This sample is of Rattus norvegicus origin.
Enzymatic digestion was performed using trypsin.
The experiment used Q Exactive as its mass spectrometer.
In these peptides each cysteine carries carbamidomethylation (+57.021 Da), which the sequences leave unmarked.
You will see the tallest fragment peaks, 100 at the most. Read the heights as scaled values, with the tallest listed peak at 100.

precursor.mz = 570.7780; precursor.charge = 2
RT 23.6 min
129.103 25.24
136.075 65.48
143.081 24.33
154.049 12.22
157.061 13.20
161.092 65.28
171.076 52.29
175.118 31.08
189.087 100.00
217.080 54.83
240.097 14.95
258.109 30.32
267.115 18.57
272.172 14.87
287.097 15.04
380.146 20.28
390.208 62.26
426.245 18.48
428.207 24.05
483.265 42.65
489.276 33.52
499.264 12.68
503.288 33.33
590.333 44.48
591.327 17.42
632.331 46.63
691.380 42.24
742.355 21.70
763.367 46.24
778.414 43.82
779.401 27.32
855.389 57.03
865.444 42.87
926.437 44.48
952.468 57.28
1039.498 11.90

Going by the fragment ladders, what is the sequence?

Precursor record: m/z 570.7780 | charge 2+ | neutral mass 1139.541 Da.

y ions in order from the C-terminus, measured from water plus a proton (19.018):
y1 175.118: +156.100 = R
y? 390.208: +215.090 = a gap that fits N + T, or Q + S (order open)
y? 489.276: +99.068 = V
y? 590.333: +101.057 = T
y? 691.380: +101.047 = T
y? 778.414: +87.034 = S
y? 865.444: +87.030 = S
y? 952.468: +87.024 = S
y? 1039.498: +87.030 = S
Delta mass, final y ion to intact peptide (MH+): 101.05 = T

Combined: TSSSSTTV[215.090 Da]R. These steps give only the mass of each gap.

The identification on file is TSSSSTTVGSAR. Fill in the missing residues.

The gap of 215.090 is GSA, calculated 215.091.
Whole peptide: calculated 1139.542 Da, measured 1139.541.

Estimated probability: 0.99
Fragment matches: [(161.092, "a2"), (171.076, "b2-H2O"), (175.118, "y1"), (189.087, "b2"), (258.109, "b3-H2O"), (390.208, "y4"), (489.276, "y5"), (590.333, "y6"), (691.380, "y7"), (778.414, "y8"), (865.444, "y9"), (952.468, "y10"), (1039.498, "y11")]